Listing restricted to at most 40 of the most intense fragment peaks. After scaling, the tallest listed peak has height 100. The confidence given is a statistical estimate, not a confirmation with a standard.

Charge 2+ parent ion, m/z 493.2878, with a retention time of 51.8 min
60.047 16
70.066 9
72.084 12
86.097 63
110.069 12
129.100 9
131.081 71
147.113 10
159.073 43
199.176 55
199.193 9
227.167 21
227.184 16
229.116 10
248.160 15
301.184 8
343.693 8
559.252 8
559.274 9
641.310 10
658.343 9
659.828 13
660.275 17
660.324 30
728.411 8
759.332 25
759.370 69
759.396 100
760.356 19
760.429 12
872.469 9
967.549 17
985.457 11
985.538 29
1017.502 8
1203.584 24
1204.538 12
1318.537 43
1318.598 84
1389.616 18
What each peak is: 70.066 [Imm-P], 72.084 [Imm-V], 86.097 [Imm-L/I], 129.100 [y1-H2O], 147.113 [y1], 199.176 [a2], 301.184 [y3], 559.274 [y5], 641.310 [y6-NH3], 658.343 [y6], 759.396 [y7], 872.469 [y8]
Best hit: LITVEEGPK
How sure: high
Lower-ranked matches: -
Mods: none; Monoisotopic mass: 984.5492 Da; Matched intensity: 31%; Precursor neutral mass: 984.561 Da; Residues whose order the peaks leave open: G7-P8

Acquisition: The sample: organism: Lactobacillus reuteri; strain: ATCC 23272; material: cell pellet; time: 60 h growth; medium: MRS broth, anaerobic. Digestion was done with trypsin. Note that the instrument was TripleTOF 5600.